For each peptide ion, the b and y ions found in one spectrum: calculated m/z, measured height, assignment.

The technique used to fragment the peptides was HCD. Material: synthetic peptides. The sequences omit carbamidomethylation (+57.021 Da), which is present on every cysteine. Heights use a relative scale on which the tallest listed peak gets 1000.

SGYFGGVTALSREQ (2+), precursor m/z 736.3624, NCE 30
145.06 20 b2+ / 147.08 190 y1+ / 276.12 20 y2+ / 308.12 660 b3+ / 432.22 100 y3+ / 455.19 50 b4+ /
512.21 40 b5+ / 519.25 350 y4+ / 569.24 70 b6+ / 582.80 40 y11++ / 632.34 290 y5+ / 664.34 10 y12++ /
668.30 60 b7+ / 703.37 370 y6+ / 769.35 30 b8+ / 804.42 1000 y7+ / 840.39 20 b9+ / 903.49 170 y8+ /
960.51 360 y9+ / 1017.53 880 y10+ / 1164.60 270 y11+ / 1196.61 30 b12+ / 1325.65 30 b13+

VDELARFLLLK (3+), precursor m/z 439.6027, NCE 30
147.11 280 y1+ / 215.10 100 b2+ / 260.20 190 y2+ / 344.15 20 b3+ / 373.28 50 y3+ / 430.79 50 y7++ /
487.33 120 y8++ / 551.85 350 y9++ / 609.37 1000 y10++ / 860.57 50 y7+ / 944.52 10 b8+ / 973.66 40 y8+

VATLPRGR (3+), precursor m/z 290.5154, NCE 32
171.11 80 b2+ / 175.12 840 y1+ / 232.14 300 y2+ / 243.15 400 y4++ / 299.69 200 y5++ / 350.22 500 y6++ /
385.74 1000 y7++ / 485.29 500 y4+ / 598.38 120 y5+

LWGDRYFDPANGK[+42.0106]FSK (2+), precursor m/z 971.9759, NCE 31
147.11 80 y1+ / 234.14 190 y2+ / 300.17 20 b2+ / 381.21 160 y3+ / 608.34 80 y5+ / 722.38 40 y6+ /
736.37 90 y12++ / 822.39 20 y14++ / 890.47 530 y8+ / 938.45 30 b7+ / 1053.48 1000 b8+ / 1221.57 90 b10+ /
1315.63 20 y11+ / 1335.61 40 b11+ / 1392.63 90 b12+ / 1562.74 80 b13+ / 1709.81 70 b14+

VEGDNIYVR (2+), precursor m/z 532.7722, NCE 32
175.12 120 y1+ / 229.12 380 b2+ / 274.19 90 y2+ / 286.14 30 b3+ / 401.17 10 b4+ / 437.25 280 y3+ /
550.33 70 y4+ / 664.38 200 y5+ / 779.40 60 y6+ / 836.43 1000 y7+ / 965.47 310 y8+

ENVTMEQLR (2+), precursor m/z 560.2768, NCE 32
175.12 100 y1+ / 244.09 350 b2+ / 288.20 60 y2+ / 338.68 10 y5++ / 343.16 50 b3+ / 416.26 140 y3+ /
444.21 10 b4+ / 545.30 400 y4+ / 676.34 580 y5+ / 777.39 1000 y6+ / 876.46 260 y7+ / 990.50 10 y8+

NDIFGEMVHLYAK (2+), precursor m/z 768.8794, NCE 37
147.11 80 y1+ / 218.15 100 y2+ / 230.08 1000 b2+ / 343.16 470 b3+ / 381.21 180 y3+ / 494.30 140 y4+ /
597.80 30 y10++ / 631.36 250 y5+ / 730.42 70 y6+ / 861.47 70 y7+ / 990.51 40 y8+ / 1043.46 30 b9+ /
1047.53 220 y9+ / 1194.60 200 y10+